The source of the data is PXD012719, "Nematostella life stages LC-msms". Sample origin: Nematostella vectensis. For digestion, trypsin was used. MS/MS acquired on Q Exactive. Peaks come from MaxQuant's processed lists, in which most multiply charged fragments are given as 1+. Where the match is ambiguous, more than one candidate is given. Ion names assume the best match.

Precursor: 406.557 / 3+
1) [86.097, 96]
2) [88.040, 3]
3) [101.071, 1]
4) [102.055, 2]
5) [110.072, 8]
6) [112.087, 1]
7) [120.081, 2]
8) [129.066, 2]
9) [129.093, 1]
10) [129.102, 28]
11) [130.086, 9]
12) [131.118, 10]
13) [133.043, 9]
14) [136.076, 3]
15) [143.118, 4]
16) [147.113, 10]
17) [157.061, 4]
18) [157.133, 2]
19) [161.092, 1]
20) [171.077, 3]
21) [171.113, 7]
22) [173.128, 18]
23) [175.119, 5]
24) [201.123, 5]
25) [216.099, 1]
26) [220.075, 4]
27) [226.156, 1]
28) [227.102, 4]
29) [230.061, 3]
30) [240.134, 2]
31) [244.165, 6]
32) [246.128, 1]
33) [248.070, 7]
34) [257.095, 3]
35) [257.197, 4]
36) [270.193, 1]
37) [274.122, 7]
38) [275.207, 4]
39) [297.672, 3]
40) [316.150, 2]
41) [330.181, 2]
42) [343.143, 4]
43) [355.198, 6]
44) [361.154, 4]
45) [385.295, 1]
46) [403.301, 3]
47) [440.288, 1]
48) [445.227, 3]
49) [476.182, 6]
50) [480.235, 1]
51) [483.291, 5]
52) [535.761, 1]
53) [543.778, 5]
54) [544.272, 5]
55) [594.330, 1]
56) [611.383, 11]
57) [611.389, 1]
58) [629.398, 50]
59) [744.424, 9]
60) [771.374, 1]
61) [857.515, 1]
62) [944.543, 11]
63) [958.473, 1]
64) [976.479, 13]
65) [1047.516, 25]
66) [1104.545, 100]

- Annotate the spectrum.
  [(147.113, "y1"), (275.207, "y2"), (403.301, "y3"), (629.398, "y5"), (744.424, "y6"), (857.515, "y7"), (944.543, "y8"), (274.122, "b2"), (361.154, "b3"), (129.102, "y1-H2O"), (130.086, "y1-NH3"), (257.197, "y2-H2O"), (385.295, "y3-H2O"), (611.389, "y5-H2O"), (543.778, "y9-H2O++"), (544.272, "y9-NH3++"), (343.143, "b3-H2O"), (246.128, "a2"), (316.150, "int. SID"), (355.198, "int. PEK"), (476.182, "int. C[Carbamidomethyl]SID"), (483.291, "int. PEKK"), (86.097, "imm. L/I"), (88.040, "imm. D"), (102.055, "imm. E"), (133.043, "imm. C(cam)")]

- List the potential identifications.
  IC[Carbamidomethyl]SIDPEKKK (prob. 0.99)

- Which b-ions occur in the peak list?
  b2 and b3.

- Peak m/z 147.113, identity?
  m/z 147.113 is y1: the last residue (K), charge 1+.